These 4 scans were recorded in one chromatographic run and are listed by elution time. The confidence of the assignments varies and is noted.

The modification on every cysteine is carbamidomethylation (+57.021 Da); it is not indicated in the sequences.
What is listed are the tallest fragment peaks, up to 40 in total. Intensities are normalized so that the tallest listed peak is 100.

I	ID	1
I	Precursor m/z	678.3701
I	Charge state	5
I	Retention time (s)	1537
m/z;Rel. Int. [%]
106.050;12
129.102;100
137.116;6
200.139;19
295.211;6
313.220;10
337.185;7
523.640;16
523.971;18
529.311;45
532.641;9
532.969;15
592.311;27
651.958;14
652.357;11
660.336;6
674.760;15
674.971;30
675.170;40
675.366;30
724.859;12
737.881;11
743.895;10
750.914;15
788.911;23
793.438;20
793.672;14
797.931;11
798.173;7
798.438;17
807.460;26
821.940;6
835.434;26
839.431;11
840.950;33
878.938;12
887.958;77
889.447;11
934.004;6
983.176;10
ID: AKLKKTETQEKNTLPTKETIEQEKRSEIS, strong
Cleavages seen: 10 of 28
Residues the ladder does not order: A1-K2, K5-T13, T19-I28
Explained peaks:
* 106.05 = y1
* 200.14 = b2
* 295.21 = b3-18
* 313.22 = b3
* 592.31 = y15^3
* 660.34 = y11^2
* 674.76 = precursor-18^5
* 674.97 = precursor-17^5
* 675.17 = precursor-17^5 isotope
* 675.37 = precursor-17^5 2nd isotope
* 724.86 = y12^2
* 750.91 = b13^2
* 788.91 = y13^2
* 807.46 = b14^2
* 839.43 = y14^2
* 878.94 = y15-18^2
* 887.96 = y15^2
* 983.18 = y25^3

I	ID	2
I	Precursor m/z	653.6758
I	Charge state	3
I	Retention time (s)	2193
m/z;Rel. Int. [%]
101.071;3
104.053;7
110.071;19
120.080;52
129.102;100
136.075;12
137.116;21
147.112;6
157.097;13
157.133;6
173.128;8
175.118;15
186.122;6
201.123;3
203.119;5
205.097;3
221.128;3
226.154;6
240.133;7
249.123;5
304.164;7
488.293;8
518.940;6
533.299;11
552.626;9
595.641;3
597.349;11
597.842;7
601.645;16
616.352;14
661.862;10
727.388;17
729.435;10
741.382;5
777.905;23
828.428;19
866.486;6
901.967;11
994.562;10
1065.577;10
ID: GVFTTMEKAGAHLQGGAKR, very strong
Cleavages seen: 13 of 18
Residues the ladder does not order: G1-V2, G10-A11, G15-K18
Explained peaks:
* 101.07 = imm. Q
* 104.05 = imm. M
* 110.07 = imm. H
* 120.08 = imm. F
* 129.10 = a2
* 157.10 = b2
* 175.12 = y1
* 221.13 = int(FT-28)
* 249.12 = int(FT)
* 304.16 = b3
* 488.29 = y5
* 533.30 = y11^2
* 552.63 = y16^3
* 597.35 = y12^2
* 601.65 = y17^3
* 616.35 = y6
* 661.86 = y13^2
* 727.39 = y14^2
* 729.44 = y7
* 777.91 = y15^2
* 828.43 = y16^2
* 866.49 = y8
* 901.97 = y17^2
* 994.56 = y10
* 1065.58 = y11

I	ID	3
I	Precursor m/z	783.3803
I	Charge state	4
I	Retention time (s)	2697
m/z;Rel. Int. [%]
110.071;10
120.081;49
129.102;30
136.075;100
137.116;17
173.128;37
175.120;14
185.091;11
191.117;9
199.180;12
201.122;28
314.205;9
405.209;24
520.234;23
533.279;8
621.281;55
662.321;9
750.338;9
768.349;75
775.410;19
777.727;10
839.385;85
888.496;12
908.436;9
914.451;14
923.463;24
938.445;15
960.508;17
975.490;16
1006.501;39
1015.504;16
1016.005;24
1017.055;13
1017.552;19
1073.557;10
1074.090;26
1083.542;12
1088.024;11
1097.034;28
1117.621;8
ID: [Gln->pyro-Glu]-QHGKVEIIANDQGNRTTPSYVAFTDTER, very strong
Cleavages seen: 14 of 27
Residues the ladder does not order: Q1-V5, A9-N10, D11-T17, P18-S19, T26-E27
Explained peaks:
* 110.07 = imm. H
* 120.08 = imm. F
* 136.08 = imm. Y
* 175.12 = y1
* 185.09 = int(PS)
* 405.21 = y3
* 520.23 = y4
* 533.28 = b5
* 621.28 = y5
* 662.32 = b6
* 750.34 = y6-18
* 768.35 = y6
* 775.41 = b7
* 839.39 = y7
* 888.50 = b8
* 914.45 = b17-18^2
* 923.46 = b17^2
* 938.45 = y8
* 1006.50 = b19-18^2
* 1015.50 = b19^2
* 1016.01 = b19^2 isotope
* 1073.56 = b10
* 1088.02 = b20-18^2
* 1097.03 = b20^2

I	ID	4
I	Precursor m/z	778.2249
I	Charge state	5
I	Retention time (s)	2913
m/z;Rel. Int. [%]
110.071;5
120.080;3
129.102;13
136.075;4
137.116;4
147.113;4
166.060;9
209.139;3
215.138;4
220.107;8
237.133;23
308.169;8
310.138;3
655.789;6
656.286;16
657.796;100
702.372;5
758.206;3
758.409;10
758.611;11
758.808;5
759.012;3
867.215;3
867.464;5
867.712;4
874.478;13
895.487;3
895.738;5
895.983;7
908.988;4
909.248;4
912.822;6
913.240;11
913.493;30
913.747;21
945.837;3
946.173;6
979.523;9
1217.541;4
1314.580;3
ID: VHAITATQKTVDGPSGKLWRDGRGALQNIIPASTGAAK at M+1, weak
Explained peaks:
* 110.07 = imm. H
* 129.10 = y1-18
* 147.11 = y1
* 209.14 = a2
* 237.13 = b2
* 308.17 = b3
* 702.37 = y8
* 758.21 = y37^5
* 758.41 = y37^5 isotope
* 758.61 = y37^5 2nd isotope
* 758.81 = y37^5 3rd isotope
* 874.48 = y26^3
* 912.82 = y27^3
* 945.84 = y28^3
* 946.17 = y28^3 isotope
* 979.52 = y29^3

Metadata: Sampled organism(s): Homo sapiens. Experimental condition: material: cell lysate; method: SILAC, Q Exactive; silac pair: MCF-10A vs MCF-7. The experiment used HCD for fragmentation.